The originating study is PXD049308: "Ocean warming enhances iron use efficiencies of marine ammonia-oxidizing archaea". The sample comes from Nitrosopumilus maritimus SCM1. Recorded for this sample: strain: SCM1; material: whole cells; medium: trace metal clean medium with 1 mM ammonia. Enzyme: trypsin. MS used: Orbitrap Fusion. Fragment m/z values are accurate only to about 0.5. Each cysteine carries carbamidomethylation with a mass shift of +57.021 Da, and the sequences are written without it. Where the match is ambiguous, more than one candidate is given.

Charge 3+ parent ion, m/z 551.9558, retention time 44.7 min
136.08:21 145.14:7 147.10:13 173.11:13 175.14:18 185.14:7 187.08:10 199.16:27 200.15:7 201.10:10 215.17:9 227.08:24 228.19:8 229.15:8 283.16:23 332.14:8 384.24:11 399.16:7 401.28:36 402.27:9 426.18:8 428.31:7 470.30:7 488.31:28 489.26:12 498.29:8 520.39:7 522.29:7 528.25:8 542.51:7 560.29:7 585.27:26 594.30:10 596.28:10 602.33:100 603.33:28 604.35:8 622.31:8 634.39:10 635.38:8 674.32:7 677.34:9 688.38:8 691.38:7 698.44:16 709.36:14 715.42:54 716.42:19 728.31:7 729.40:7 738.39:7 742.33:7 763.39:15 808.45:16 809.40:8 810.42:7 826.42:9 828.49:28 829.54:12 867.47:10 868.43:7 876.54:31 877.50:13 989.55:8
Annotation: 175.14: y(1), 401.28: y(3), 488.31: y(4), 602.33: y(5), 715.42: y(6), 828.49: y(7), 426.18: b(3), 826.42: b(7), 384.24: y(3)-17, 585.27: y(5)-17, 622.31: b(5)-18, 709.36: b(6)-18, 808.45: b(7)-18, 283.16: a(2), 136.08: immonium Y, 402.27: y(3) iso1, 489.26: y(4) iso1, 603.33: y(5) iso1, 716.42: y(6) iso1, 809.40: b(7)-18 iso1, 829.54: y(7) iso1
Likeliest peptide: YFDITSVLINSPER (confidence 99%)
Modified residues: none
Calculated monoisotopic mass: 1652.8410 Da
Bond coverage: 7 of 13
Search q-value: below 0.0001
Taxon: Nitrosopumilus maritimus
Precursor neutral mass: 1652.846 Da
Residues the ladder does not order: Y1-D3, I4-V7, P12-E13